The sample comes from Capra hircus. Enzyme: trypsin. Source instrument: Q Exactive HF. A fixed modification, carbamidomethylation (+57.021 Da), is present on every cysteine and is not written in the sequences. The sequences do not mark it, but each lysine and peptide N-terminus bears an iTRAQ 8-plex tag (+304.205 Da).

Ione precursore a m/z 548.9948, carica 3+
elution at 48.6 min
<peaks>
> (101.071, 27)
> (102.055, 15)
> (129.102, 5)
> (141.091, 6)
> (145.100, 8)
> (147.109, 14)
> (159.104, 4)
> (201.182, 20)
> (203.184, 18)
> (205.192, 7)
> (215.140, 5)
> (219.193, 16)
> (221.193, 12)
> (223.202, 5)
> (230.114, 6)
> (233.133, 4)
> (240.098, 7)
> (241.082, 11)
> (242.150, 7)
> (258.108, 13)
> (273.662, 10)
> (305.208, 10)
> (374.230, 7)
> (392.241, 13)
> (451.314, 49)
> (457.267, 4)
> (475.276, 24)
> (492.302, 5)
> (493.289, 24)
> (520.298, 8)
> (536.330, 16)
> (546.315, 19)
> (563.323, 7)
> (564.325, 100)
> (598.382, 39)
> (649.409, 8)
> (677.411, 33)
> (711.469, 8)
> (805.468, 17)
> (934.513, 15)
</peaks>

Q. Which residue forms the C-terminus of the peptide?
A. Residue: lysine (K).

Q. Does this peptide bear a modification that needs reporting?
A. Nope.

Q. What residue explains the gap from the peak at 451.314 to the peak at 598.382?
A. Measured gap 147.068 versus residue mass 147.068: a match to phenylalanine (F).

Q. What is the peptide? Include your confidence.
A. STAIQELFK
Match probability: 99%
Other possibilities: none

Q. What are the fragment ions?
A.
mz,ion
101.071,imm. Q
102.055,imm. E
230.114,QE-CO internal
240.098,QE-H2O internal
242.150,IQ internal
258.108,QE internal
305.208,cleaved tag
392.241,b1
451.314,y1
475.276,b2-H2O
493.289,b2
536.330,a3
546.315,b3-H2O
564.325,b3
598.382,y2
649.409,a4
677.411,b4
711.469,y3
805.468,b5
934.513,b6

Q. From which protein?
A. Tubulin beta chain (TUBB3, A0A452G940), residues 371 to 379 (not unique: other genes encoding it, 12).

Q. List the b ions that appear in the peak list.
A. b1, b2, b3, b4, b5 and b6.

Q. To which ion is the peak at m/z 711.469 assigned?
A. Peak m/z 711.469 -> y3: the last 3 residues (LFK), charge 1+.